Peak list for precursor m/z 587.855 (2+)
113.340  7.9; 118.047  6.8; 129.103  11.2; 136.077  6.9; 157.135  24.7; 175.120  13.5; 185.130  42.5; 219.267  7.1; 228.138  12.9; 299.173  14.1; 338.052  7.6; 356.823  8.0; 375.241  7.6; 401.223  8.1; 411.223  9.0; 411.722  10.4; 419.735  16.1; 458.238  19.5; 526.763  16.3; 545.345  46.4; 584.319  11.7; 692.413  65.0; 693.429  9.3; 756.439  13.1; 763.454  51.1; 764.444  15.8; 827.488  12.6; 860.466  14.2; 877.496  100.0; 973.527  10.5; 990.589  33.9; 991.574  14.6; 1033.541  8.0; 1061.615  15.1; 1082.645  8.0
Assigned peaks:
175.120	y1 +R
375.241	y3 +SL
545.345	y5 +GI
692.413	y6 +F
763.454	y7 +A
877.496	y8 +N
990.589	y9 +I
1061.615	y10 +A
185.130	b2 +LA
860.466	y8-NH3
157.135	a2
228.138	internal IN
299.173	internal AIN
First choice: LAINAFGISLR
Posterior probability: 0.99
Alternatives: -
Modifications: none
Elemental formula: C54H91N15O14
Matched intensity: 65%
Bonds covered: 8 of 10
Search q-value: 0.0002
Observed mass: 1173.695 Da
Order not shown by the fragments: G7-I8, S9-L10

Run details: Sample conditions: material: cells; genotype: wild type; treatment: electron donor: ethanol; dose: 20 mM; medium: sulfate basal medium with cobalt and vitamin B12; time: mid-exponential phase. The proteins had been digested by trypsin. Mass spectrometer: Orbitrap Exploris 480. Fragmentation method: HCD.